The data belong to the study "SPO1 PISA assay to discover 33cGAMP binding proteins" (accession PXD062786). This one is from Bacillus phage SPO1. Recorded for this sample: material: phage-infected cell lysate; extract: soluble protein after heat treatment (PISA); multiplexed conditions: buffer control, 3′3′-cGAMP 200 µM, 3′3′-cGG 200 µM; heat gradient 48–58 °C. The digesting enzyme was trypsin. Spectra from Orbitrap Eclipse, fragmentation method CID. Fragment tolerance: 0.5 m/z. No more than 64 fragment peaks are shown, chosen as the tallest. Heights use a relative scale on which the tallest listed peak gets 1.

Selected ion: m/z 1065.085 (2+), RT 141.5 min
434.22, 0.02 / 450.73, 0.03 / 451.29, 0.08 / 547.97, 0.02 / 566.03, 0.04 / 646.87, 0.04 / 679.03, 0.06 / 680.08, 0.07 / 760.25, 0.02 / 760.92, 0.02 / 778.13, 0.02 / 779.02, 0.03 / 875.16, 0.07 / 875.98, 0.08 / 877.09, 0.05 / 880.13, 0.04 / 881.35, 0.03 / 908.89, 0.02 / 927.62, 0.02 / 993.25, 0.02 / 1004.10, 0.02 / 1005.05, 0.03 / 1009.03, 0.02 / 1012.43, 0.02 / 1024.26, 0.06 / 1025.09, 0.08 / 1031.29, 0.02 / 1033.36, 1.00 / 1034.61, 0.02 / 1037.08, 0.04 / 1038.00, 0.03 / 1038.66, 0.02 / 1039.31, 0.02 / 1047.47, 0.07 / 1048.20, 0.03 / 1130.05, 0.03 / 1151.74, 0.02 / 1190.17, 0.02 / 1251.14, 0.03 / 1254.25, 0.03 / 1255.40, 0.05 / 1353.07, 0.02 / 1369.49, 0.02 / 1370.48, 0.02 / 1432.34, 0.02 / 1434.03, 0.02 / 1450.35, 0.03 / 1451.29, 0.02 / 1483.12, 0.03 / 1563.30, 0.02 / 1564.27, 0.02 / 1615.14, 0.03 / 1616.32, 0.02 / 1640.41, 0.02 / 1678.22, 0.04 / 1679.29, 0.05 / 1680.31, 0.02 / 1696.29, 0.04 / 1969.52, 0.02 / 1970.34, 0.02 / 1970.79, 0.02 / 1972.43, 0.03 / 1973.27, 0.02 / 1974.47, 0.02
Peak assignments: 451.29 [y1 +K[+304.2071]]
Sequence: [+304.2071]-ENVIDEM[+15.9949]VTVLDK[+304.2071] - 0.99
PTMs: a TMTpro tag on the N-terminus, oxidation on M7 and a TMTpro tag on K13 | Elemental formula: C80[13C]14H159N17[15N]4O31S | Theoretical neutral mass: 2128.1583 Da | Explained intensity: 3% | Bond coverage: 1 of 12 | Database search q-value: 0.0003 | Precursor neutral mass: 2128.155 Da | Order not shown by the fragments: E1-D12